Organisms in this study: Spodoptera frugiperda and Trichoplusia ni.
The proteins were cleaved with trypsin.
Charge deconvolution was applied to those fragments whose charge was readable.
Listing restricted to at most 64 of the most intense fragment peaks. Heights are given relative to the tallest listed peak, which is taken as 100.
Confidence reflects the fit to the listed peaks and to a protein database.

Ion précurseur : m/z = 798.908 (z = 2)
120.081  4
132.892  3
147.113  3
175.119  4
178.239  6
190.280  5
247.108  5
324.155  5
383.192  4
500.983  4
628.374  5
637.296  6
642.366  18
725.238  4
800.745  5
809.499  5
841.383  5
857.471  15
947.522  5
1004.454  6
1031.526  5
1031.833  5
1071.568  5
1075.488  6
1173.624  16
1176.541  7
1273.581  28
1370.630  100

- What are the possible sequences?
  ILPPTAYSEYWTR
Confidence: 0.99

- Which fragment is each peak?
  175.119  y1+
841.383  y6+
1004.454  y7+
1075.488  y8+
1176.541  y9+
1273.581  y10+
637.296  y10++
1370.630  y11+

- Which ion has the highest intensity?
  m/z 1370.630 is due to y11+, that is, the last 11 residues (PPTAYSEYWTR), charge 1+.